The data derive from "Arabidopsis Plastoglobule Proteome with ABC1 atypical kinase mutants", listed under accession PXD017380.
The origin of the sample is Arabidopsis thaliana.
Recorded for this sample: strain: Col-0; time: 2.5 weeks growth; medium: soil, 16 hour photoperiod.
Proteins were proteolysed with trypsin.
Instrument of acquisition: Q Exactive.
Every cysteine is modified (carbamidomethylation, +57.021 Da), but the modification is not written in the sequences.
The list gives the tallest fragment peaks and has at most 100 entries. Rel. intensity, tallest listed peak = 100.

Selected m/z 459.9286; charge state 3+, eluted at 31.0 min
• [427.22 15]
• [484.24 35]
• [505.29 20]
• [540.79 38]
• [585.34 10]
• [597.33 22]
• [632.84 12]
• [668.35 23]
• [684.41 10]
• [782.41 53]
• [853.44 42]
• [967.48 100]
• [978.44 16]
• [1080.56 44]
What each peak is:
y4	505.29
y5 +Y	668.35
y6 +N	782.41
y7 +A	853.44
y7(2+)	427.22
y8 +N	967.48
y8(2+)	484.24
y9 +L	1080.56
y9(2+)	540.79
y10(2+) +I	597.33
y11(2+) +A	632.84
Candidates, best first:
1. IAILNANYMAKR [secure]
Modified residues: none | Molecular formula: C61H104N18O16S | Theoretical neutral mass: 1376.7598 Da | Mass error: +3.0 ppm | Share of listed intensity explained: 92% | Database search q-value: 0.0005 | Neutral mass: 1376.764 Da | Order not fixed by the main ion series: M9-R12